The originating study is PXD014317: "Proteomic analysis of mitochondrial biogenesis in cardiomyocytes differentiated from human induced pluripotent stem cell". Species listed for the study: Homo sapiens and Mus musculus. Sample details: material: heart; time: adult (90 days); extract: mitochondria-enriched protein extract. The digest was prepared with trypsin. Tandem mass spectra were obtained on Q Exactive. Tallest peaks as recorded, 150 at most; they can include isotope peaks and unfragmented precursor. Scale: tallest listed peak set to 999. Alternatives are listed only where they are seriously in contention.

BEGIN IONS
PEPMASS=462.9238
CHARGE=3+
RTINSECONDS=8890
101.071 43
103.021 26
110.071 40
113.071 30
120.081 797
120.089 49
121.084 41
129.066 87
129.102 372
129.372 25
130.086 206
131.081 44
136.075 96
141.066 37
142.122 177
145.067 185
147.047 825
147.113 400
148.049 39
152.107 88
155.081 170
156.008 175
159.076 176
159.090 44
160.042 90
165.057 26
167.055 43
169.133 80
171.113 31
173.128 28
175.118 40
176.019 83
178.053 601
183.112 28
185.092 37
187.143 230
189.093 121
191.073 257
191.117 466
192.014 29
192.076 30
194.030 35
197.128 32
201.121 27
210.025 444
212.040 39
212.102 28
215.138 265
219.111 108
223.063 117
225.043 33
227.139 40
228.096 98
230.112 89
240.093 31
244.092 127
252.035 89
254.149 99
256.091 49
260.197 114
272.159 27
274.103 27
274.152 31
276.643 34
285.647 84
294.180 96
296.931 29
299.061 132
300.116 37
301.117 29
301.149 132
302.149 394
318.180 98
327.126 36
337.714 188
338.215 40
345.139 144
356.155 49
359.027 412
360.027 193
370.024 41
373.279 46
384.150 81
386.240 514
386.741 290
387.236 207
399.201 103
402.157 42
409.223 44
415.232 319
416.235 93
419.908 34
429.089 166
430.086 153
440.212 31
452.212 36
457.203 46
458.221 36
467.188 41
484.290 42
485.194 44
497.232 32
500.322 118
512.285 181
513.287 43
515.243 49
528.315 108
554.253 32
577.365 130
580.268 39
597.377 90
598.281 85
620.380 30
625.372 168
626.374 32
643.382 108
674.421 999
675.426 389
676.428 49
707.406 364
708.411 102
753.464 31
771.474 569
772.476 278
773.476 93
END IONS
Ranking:
1. LTGADGTPPGFLLK: 99%
Elemental formula: C64H103N15O19
Monoisotopic mass: 1385.7555 Da
Precursor neutral mass: 1385.750 Da
Stretches of unproven order: L1-T2, A4-D5, G10-F11
Fragment matches: 674.421: y6, 120.081: imm F, 771.474: y7, 386.240: y7++, 147.113: y1, 302.149: int PGF, 675.426: y6 iso1, 129.102: y1-H2O, 415.232: int PGFL, 386.741: y7++ iso1, 772.476: y7 iso1, 215.138: b2, 187.143: y3++, 130.086: y1-NH3, 337.714: y6++, 512.285: int PPGFL, 625.372: int PPGFLL, 345.139: int TGAD, 577.365: y5, 244.092: int GAD, 260.197: y2, 528.315: int PGFLL, 399.201: int PPGF, 254.149: b3-H2O, 318.180: int GFL, 416.235: int PGFL iso1, 773.476: y7 iso2, 230.112: int TGA, 598.281: b7-H2O, 676.428: y6 iso2, 256.091: int DGT-H2O, 515.243: b6, 373.279: y3, 513.287: int PPGFL iso1, 121.084: imm F iso1, 338.215: y6++ iso1, 458.221: b5, 197.128: b2-H2O, 497.232: b6-H2O, 626.374: int PPGFLL iso1, 440.212: b5-H2O, 212.102: int TGA-H2O, 274.103: int DGT, 272.159: b3